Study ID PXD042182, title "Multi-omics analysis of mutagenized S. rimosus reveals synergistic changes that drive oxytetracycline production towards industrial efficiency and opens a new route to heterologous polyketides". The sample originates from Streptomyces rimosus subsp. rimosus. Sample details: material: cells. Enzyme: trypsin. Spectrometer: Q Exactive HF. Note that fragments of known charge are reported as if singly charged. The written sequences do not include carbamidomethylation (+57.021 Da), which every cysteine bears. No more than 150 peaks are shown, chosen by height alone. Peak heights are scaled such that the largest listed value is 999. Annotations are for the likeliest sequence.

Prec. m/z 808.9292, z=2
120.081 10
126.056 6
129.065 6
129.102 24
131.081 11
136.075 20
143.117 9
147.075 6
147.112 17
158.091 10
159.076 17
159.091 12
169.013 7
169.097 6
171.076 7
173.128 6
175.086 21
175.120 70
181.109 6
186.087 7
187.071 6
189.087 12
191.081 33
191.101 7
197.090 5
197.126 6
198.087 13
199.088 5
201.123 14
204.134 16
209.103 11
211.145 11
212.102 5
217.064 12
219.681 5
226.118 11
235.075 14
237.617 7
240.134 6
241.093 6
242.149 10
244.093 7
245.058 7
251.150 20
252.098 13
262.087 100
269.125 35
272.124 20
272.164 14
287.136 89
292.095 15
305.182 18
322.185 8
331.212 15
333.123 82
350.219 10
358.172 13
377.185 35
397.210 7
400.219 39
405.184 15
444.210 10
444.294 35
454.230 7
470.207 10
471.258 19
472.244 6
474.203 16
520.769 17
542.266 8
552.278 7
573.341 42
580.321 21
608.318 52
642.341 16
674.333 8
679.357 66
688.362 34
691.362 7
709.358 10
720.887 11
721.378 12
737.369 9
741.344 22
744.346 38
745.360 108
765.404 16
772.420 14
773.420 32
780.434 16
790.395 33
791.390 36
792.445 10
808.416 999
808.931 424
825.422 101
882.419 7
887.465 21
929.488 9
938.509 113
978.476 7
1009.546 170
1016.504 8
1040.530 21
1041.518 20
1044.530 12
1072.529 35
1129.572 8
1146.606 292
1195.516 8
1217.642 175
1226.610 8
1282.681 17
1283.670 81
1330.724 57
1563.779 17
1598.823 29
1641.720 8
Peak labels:
y1 175.12
y3 331.21
y4 444.29
y5 573.34
y6 688.36
y7 825.42
y8 938.51
y9 1009.55
y10 1146.61
y11 1217.64
y12 1330.72
y14++ 765.40
b2 159.08
b3 287.14
b4 400.22
b5 471.26
b6 608.32
b7 679.36
b8 792.45
b9 929.49
b10 1044.53
y1-NH3 158.09
y10-NH3 1129.57
y13-H2O++ 720.89
y13-NH3++ 721.38
b3-H2O 269.13
b5-NH3 454.23
a2 131.08
a6 580.32
prec++ 808.93
int AH-CO 181.11
int AH 209.10
int QL 242.15
int LH 251.15
Ranked matches: {"SAQLAHALHDELGVR": "99%"}
Mods: none
Formula: C69H113N23O22
Species: Streptomyces rimosus
Residues the ladder does not order: G13-V14